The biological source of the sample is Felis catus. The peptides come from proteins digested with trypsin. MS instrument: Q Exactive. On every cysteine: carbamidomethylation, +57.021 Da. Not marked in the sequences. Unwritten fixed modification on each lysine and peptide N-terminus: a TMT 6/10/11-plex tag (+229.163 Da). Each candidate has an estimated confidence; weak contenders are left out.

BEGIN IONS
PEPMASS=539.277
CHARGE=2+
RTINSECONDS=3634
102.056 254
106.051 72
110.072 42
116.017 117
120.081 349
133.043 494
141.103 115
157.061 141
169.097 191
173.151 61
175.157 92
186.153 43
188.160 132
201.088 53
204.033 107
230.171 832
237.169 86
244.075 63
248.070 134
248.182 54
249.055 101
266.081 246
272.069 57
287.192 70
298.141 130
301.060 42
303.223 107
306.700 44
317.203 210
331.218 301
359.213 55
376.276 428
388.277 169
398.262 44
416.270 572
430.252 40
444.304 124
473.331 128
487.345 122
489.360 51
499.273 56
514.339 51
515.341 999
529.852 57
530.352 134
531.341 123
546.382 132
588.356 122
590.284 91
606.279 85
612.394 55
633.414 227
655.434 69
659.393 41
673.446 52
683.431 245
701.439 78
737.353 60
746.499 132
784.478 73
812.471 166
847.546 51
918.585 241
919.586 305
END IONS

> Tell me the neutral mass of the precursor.
That works out to 1076.539 Da: (m/z − 1.00728) × 2.

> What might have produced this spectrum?
SVVPAECS
Assignment confidence: 0.99

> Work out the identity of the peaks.
y1 (106.051) | y2 (266.081) | b1 (317.203) | b2 (416.270) | b3 (515.341) | b4 (612.394) | b5 (683.431) | b6 (812.471) | y2-H2O (248.070) | b2-H2O (398.262) | a2 (388.277) | a3 (487.345) | a5 (655.434) | a6 (784.478) | int PAE (298.141) | E immonium (102.056) | C(cam) immonium (133.043) | cleaved tag (230.171)

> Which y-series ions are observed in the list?
y1 and y2.

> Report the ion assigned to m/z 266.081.
m/z 266.081 represents y2, namely the last 2 residues (CS), charge 1+.

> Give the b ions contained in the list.
b1, b2, b3, b4, b5 and b6.